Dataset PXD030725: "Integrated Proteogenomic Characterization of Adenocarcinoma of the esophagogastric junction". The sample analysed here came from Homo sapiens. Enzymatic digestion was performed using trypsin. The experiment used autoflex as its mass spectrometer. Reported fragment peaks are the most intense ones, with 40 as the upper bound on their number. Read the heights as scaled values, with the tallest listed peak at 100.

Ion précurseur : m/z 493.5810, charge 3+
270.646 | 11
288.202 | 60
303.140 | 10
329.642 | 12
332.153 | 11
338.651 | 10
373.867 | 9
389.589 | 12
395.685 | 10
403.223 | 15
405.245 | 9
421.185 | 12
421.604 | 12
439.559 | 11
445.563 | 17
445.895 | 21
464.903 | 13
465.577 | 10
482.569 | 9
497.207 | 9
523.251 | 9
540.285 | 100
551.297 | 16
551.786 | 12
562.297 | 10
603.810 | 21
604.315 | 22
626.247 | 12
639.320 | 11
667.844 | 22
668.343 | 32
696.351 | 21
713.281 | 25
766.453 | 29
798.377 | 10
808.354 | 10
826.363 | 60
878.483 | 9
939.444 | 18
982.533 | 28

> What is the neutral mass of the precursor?
1477.721 Da, i.e. (m/z − 1.00728) × 3.

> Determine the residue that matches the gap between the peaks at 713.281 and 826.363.
The distance between the peaks is 113.082, which fits the residue mass of leucine or isoleucine (L/I), 113.084.

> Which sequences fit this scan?
#1 SGGASHSELIHN[+0.9840]LR (99%)

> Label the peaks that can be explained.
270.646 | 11 y4^2+
288.202 | 60 y2
303.140 | 10 unassigned
329.642 | 12 unassigned
332.153 | 11 unassigned
338.651 | 10 unassigned
373.867 | 9 unassigned
389.589 | 12 unassigned
395.685 | 10 unassigned
403.223 | 15 y3
405.245 | 9 unassigned
421.185 | 12 unassigned
421.604 | 12 unassigned
439.559 | 11 unassigned
445.563 | 17 y12^3+
445.895 | 21 y12^3+ 13C
464.903 | 13 unassigned
465.577 | 10 unassigned
482.569 | 9 unassigned
497.207 | 9 b6
523.251 | 9 unassigned
540.285 | 100 y4
551.297 | 16 unassigned
551.786 | 12 y9-17^2+
562.297 | 10 unassigned
603.810 | 21 y10^2+
604.315 | 22 y10^2+ 13C
626.247 | 12 unassigned
639.320 | 11 unassigned
667.844 | 22 y12^2+
668.343 | 32 y12^2+ 13C
696.351 | 21 y13^2+
713.281 | 25 b8
766.453 | 29 y6
798.377 | 10 unassigned
808.354 | 10 b9-18
826.363 | 60 b9
878.483 | 9 unassigned
939.444 | 18 b10
982.533 | 28 y8